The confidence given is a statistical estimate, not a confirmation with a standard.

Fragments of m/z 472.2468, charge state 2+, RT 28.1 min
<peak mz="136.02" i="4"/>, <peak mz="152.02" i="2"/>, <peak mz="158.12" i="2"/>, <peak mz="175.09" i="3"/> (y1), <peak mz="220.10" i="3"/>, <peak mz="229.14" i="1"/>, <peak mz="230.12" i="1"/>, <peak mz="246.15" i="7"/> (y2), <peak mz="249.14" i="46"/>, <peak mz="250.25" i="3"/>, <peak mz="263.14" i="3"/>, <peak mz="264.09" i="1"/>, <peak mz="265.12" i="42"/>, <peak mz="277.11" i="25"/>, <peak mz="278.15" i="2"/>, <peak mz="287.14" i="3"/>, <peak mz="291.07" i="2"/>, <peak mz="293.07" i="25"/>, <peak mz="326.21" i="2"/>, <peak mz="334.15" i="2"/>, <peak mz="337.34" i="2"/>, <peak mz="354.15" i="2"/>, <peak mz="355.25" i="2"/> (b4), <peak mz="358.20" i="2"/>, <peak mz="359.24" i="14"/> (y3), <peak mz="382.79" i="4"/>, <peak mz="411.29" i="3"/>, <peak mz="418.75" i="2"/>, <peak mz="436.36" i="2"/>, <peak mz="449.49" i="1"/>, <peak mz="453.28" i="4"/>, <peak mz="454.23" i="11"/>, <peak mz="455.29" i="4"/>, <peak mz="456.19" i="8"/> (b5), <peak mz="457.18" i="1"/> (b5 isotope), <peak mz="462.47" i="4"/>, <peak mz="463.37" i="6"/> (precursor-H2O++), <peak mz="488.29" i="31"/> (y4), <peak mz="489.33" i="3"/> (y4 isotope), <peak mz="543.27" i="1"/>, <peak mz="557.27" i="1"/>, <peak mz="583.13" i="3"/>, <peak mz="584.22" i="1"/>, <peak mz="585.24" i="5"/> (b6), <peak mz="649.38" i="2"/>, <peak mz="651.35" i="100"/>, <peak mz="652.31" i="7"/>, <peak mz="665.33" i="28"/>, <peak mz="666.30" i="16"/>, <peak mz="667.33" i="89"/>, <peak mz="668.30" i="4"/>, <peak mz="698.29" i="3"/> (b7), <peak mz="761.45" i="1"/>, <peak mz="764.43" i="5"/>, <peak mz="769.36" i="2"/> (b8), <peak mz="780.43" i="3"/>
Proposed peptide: DPAATELAR
P(correct): 65%
Other contenders: something else, 35%
Precursor neutral mass: 942.479 Da

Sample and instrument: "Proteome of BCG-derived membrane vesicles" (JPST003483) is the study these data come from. Sample from Mycobacterium tuberculosis variant bovis BCG. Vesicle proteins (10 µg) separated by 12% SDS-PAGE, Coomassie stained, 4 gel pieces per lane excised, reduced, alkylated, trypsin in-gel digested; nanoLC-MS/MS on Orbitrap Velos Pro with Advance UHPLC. Conditions of this sample: strain: BCG; material: membrane vesicles; extract: SDS-PAGE in-gel tryptic digest. The sample was digested using trypsin. The instrument was LTQ Orbitrap Velos Pro. Low-resolution MS/MS; allow 0.5 m/z on fragment masses.